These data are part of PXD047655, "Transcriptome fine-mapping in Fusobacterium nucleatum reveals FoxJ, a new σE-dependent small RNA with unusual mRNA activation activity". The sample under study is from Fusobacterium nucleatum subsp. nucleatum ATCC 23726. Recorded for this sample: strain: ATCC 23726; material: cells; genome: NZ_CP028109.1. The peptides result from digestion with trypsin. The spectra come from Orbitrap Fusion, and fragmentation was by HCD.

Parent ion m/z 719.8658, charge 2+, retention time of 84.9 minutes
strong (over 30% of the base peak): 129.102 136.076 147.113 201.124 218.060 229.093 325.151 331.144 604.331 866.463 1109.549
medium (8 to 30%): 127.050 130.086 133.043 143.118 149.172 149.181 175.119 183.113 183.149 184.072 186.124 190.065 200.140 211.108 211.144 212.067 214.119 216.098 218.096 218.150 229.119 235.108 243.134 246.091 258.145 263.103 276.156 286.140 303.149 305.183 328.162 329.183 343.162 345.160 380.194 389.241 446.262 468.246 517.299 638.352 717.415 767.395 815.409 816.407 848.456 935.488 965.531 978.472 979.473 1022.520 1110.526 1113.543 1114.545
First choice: EVNMVVEGIYSAK 99%
Modifications: none | Chemical formula: C63H103N15O21S | Error: -0.2 ppm | Cleavages seen: 10 of 12 | Source protein: Glycerol-3-phosphate dehydrogenase [NAD(P)+] (gpsA, Q8RF18) | Neutral mass: 1437.717 Da
Marked peaks: 129.10 y1-H2O; 130.09 y1-NH3; 136.08 Imm-Y; 147.11 y1; 200.14 y2-H2O; 201.12 a2; 211.11 b2-H2O; 218.15 y2; 229.12 b2; 286.14 internal VEG; 305.18 y3; 325.15 b3-H2O; 343.16 b3; 345.16 internal VNM; 468.25 y4; 638.35 y6; 767.40 y7; 848.46 y8-H2O; 866.46 y8; 965.53 y9